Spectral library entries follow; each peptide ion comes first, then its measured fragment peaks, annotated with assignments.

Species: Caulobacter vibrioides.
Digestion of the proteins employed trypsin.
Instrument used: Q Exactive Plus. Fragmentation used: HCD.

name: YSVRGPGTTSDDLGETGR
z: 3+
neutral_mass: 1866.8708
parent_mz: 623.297
mz: [86.097, 120.081, 136.076, 165.102, 175.119, 200.140, 203.065, 223.108, 242.081, 248.138, 251.102, 259.107, 276.134, 333.189, 375.203, 409.217, 427.191, 462.228, 485.738, 506.274, 516.249, 519.251, 540.755, 583.284, 632.338, 670.314, 717.367, 727.338, 747.363, 800.404, 814.371, 818.406, 853.397, 862.383, 871.390, 949.422, 952.450, 970.457, 1081.486, 1236.534]
i: [16.5, 100.0, 21.5, 50.9, 13.5, 2.2, 2.3, 6.9, 5.8, 4.7, 4.4, 20.8, 74.5, 8.1, 2.6, 2.1, 1.7, 2.0, 1.7, 2.4, 1.6, 29.4, 6.8, 2.5, 9.1, 5.4, 1.7, 12.2, 7.6, 2.3, 9.2, 2.3, 6.4, 5.9, 57.2, 4.8, 2.3, 62.2, 5.9, 6.9]
ion: ["imm. L/I", null, "imm. Y", null, "y1", null, null, "a2", null, null, "b2", null, null, "y3", null, null, null, "y4", null, "b4", null, "y5", null, null, "y6", null, "b7", null, "y7", "b8-H2O", null, "b8", null, "y8", null, "y9", null, null, null, "b12"]
Match probability: 99%

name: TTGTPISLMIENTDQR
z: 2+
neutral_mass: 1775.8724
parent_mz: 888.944
mz: [130.087, 159.077, 175.107, 183.149, 185.092, 203.102, 211.144, 242.113, 260.124, 298.175, 303.176, 315.166, 343.161, 359.027, 361.172, 521.083, 633.294, 709.364, 762.335, 875.422, 1006.463, 1119.553, 1206.572, 1416.709, 1443.873]
i: [6.3, 6.6, 6.2, 30.7, 4.6, 24.5, 7.0, 15.5, 4.8, 6.4, 39.5, 6.3, 6.5, 6.0, 7.5, 100.0, 5.4, 9.6, 16.7, 27.6, 30.3, 7.3, 48.0, 44.9, 5.7]
ion: [null, "int TG", "a2", "int PI-CO", "b2-H2O", "b2", "int PI", "b3-H2O", "b3", "int PIS", "y2", null, "b4-H2O", null, "b4", null, "y5", null, "y6", "y7", "y8", "y9", "y10", "y12", null]
Match probability: 99%